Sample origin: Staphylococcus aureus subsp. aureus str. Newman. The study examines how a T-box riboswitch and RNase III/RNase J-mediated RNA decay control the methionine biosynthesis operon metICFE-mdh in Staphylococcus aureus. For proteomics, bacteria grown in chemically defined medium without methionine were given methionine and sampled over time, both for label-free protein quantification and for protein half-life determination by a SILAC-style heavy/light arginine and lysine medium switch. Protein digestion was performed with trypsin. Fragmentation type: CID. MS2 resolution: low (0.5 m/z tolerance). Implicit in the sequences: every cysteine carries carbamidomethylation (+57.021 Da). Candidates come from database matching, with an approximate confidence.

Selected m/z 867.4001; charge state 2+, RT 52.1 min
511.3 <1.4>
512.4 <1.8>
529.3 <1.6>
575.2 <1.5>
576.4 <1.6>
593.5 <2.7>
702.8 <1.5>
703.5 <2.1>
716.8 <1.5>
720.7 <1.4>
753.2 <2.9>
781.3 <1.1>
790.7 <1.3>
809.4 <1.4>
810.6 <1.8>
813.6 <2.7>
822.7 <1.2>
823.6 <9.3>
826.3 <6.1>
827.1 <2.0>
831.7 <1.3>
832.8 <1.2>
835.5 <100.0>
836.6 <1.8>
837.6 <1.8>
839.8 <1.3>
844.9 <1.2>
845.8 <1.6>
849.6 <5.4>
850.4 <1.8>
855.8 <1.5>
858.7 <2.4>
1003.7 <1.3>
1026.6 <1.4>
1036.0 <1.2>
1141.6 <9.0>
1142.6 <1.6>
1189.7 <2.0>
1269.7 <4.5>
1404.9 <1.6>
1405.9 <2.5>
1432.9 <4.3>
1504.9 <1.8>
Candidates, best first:
1. TQVSEWER(+10.01)DQYM(+15.99)K(+8.01) | firm, 99%
Mass error: +0.6 ppm | Backbone bonds with an ion: 6 of 12 | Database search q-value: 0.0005 | Residues whose order the peaks leave open: T1-Q2, S4-E5, W6-D9, M12-K13
Peak labels:
m/z 593.5: y4+
m/z 753.2: y11++
m/z 858.7: parent-H2O++
m/z 1141.6: b9+
m/z 1142.6: b9+ isotope
m/z 1189.7: y8+
m/z 1269.7: b10+
m/z 1405.9: y10+
m/z 1432.9: b11+